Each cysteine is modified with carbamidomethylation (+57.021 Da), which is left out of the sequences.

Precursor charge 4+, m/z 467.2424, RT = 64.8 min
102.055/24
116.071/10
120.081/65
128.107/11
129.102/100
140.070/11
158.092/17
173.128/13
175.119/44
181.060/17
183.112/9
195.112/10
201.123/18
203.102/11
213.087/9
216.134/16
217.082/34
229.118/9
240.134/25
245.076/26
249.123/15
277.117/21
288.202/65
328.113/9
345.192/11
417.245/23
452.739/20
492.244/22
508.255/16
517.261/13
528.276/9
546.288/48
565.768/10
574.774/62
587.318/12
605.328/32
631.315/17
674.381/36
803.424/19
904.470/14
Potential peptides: {"SKFELLDETEKEELR": "near certain"}
Formula: C81H132N20O30 | Error: -0.7 ppm | Matched intensity: 75% | Protein match: BMA-HMG-5, isoform a (bma-hmg-5, A0A0K0JTK4) | Residues: 123-137 | Observed mass: 1864.940 Da
Matched peaks:
y_1 +R	175.119
y_2 +L	288.202
y_3 +E	417.245
y_4 +E	546.288
y_5 +K	674.381
y_6 +E	803.424
y_7 +T	904.470
y_7²⁺	452.739
y_8²⁺ +E	517.261
y_9²⁺ +D	574.774
y_10²⁺ +L	631.315
b_2 +SK	216.134
b_4 +FE	492.244
b_5 +L	605.328
y_1-NH3	158.092
y_4-H2O	528.276
y_8-H2O²⁺	508.255
y_9-H2O²⁺	565.768
b_3-H2O	345.192
b_5-H2O	587.318
int LD-CO	201.123
int DE-CO	217.082
int LD	229.118
int DE	245.076
int FE-CO	249.123
int FE	277.117
imm. E	102.055
imm. F	120.081

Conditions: Derived from Brugia malayi. Experimental condition: material: microfilariae; time: microfilariae; treatment: PNGase F deglycosylation in 18O water; extract: total tryptic peptides (no enrichment). enzyme=trypsin. Data were collected with HCD fragmentation on Q Exactive.